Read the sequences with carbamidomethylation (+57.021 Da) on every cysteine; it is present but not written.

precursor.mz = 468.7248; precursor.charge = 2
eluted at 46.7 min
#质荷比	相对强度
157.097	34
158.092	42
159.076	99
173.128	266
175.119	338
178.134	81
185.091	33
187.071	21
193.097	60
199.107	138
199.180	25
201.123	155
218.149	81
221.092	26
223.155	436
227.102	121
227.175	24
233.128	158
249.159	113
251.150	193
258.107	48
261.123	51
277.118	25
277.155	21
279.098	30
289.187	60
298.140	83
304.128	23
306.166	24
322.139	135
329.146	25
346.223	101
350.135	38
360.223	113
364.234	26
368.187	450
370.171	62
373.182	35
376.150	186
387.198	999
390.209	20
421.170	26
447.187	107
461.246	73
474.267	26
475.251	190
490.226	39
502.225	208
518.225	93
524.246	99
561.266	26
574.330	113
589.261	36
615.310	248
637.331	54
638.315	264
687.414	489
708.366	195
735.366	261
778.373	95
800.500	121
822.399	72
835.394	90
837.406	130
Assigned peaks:
175.119 → y1 +R
387.198 → y3 +PD
502.225 → y4 +D
615.310 → y5 +I
778.373 → y6 +Y
835.394 → y7 +G
159.076 → b2 +TG
322.139 → b3 +Y
158.092 → y1-17
370.171 → y3-17
304.128 → b3-18
Suggested sequence: TGYIDPDR [very strong, 99%]
Calculated mass: 935.4349 Da
Share of listed intensity explained: 29%
Bonds covered: 6 of 7
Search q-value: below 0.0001
From protein: DUF1330 domain-containing protein (SPO2906, Q5LPE2)
Location: 2-9
Protein's organism: Ruegeria pomeroyi
Likely interfering peptide: ISPYDAAAK, 2+, precursor 468.25. Ions: b2 201.123, y2 218.149, y3 289.187, y4 360.223, y5 475.251, y6 638.315, y7 735.366, y8 822.399

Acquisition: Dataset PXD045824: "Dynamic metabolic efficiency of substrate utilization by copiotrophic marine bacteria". Species listed for the study: Alteromonas macleodii and Ruegeria pomeroyi DSS-3. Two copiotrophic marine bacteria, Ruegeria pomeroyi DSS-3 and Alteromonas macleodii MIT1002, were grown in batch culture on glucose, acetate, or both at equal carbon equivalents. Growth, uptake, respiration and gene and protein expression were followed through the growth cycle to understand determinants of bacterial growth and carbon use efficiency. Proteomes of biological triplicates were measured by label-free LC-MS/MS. The sample: strain: DSS-3; material: cells; medium: acetate. Proteins were subjected to digestion with trypsin. These spectra were measured on Orbitrap Fusion.